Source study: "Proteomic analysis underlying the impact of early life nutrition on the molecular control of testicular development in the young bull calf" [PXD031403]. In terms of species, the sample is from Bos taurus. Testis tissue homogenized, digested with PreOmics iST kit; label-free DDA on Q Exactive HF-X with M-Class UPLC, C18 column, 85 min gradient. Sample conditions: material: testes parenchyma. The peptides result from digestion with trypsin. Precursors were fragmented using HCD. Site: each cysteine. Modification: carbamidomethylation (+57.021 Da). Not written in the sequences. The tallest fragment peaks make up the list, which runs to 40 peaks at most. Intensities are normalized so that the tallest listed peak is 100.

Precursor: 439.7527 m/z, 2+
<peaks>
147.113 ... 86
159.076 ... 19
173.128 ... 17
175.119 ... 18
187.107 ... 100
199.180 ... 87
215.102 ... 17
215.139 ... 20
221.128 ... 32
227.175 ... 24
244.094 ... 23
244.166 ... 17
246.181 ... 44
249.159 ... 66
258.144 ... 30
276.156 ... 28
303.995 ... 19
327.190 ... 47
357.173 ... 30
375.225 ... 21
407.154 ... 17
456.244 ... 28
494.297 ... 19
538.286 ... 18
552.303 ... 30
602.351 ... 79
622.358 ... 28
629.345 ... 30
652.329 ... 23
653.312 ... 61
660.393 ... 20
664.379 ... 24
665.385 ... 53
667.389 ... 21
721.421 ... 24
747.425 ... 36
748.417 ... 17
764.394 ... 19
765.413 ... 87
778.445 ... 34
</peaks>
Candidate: LINEYVK
Estimated probability: 0.80
Lower-ranked matches: something else [0.20]
Matched peaks:
m/z 199.180: a(2)
m/z 765.413: y(6)
m/z 147.113: y(1)
m/z 246.181: y(2)
m/z 357.173: int(INE)
m/z 227.175: b(2)
m/z 652.329: y(5)
m/z 538.286: y(4)
m/z 407.154: int(NEY)
Probably co-isolated: TGVQFTVK, charge 2, m/z 440.25; its peaks: b(2) 159.076, b(3) 258.144, y(4) 494.297, y(5) 622.358, y(6) 721.421, y(7) 778.445